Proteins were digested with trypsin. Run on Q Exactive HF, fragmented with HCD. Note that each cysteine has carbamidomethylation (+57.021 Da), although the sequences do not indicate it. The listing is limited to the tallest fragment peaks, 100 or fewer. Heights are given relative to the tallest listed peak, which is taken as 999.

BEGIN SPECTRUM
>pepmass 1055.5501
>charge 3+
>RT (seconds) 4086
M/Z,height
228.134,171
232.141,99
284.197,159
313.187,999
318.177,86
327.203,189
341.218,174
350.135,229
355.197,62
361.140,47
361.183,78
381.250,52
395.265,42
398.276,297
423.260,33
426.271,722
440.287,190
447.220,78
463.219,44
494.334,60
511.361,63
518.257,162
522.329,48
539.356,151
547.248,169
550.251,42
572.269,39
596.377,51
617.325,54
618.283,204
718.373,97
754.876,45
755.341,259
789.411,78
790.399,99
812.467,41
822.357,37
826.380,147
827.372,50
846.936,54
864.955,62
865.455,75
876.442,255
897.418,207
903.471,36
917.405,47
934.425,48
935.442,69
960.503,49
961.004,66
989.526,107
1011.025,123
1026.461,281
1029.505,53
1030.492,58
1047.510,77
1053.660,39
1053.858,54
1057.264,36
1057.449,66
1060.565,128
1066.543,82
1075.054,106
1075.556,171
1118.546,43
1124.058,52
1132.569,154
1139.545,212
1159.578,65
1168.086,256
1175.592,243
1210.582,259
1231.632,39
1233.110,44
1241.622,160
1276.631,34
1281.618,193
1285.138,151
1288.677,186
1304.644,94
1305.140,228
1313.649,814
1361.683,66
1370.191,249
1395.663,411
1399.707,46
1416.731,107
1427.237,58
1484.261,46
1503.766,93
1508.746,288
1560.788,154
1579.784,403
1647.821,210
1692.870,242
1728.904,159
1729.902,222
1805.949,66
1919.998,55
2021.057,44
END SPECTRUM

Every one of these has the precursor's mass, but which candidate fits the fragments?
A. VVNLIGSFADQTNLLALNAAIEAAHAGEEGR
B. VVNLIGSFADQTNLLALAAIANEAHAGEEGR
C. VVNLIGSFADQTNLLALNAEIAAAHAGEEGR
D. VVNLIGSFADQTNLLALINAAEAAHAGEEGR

A
Matched b and y ions: 35 for A, 30 for B, 33 for C and 32 for D.

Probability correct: 99%
Peak labels: {"313.187": "b3", "1313.649": "y26^2+", "426.271": "b4", "1395.663": "y14", "1579.784": "y16", "398.276": "a4", "1508.746": "y15", "1026.461": "y10", "755.341": "y7", "1210.582": "y12", "1168.086": "y23^2+", "1370.191": "y27^2+", "1692.870": "y17", "1305.140": "y26-NH3^2+", "1139.545": "y11", "897.418": "y9", "618.283": "y6", "1281.618": "y13", "440.287": "VNLI internal", "327.203": "VNL internal", "341.218": "NLI internal", "228.134": "NL internal", "1075.556": "y21^2+ M+1", "547.248": "y5", "1241.622": "y24^2+", "284.197": "LIG internal", "1132.569": "y22^2+", "539.356": "b5", "1285.138": "y25^2+", "826.380": "y8", "1011.025": "y20^2+", "1075.054": "y21^2+", "790.399": "y16^2+", "232.141": "y2", "1304.644": "y26-H2O^2+", "1066.543": "y21-NH3^2+", "361.183": "y3", "1805.949": "y18", "961.004": "y19^2+ M+1", "1361.683": "y27-NH3^2+", "1159.578": "y23-NH3^2+", "511.361": "a5", "1919.998": "y19", "846.936": "y17^2+", "1124.058": "y22-NH3^2+", "596.377": "b6", "960.503": "y19^2+", "522.329": "b5-NH3", "754.876": "y15^2+", "1233.110": "y24-NH3^2+", "2021.057": "y20", "812.467": "b8-H2O", "903.471": "y18^2+", "1276.631": "y25-NH3^2+"}
Apparently also in the isolation window: GEYLSGSQLDALSATVAEGNK/2 at m/z 1055.52, with y3 318.177, b3 350.135, y4 447.220, b4 463.219, y5 518.257, b5 550.251, y6 617.325, y7 718.373, y8 789.411, y9 876.442, b9 935.442, y10 989.526, y11 1060.565, y12 1175.592, y13 1288.677, y14 1416.731, y15 1503.766, y16 1560.788, y17 1647.821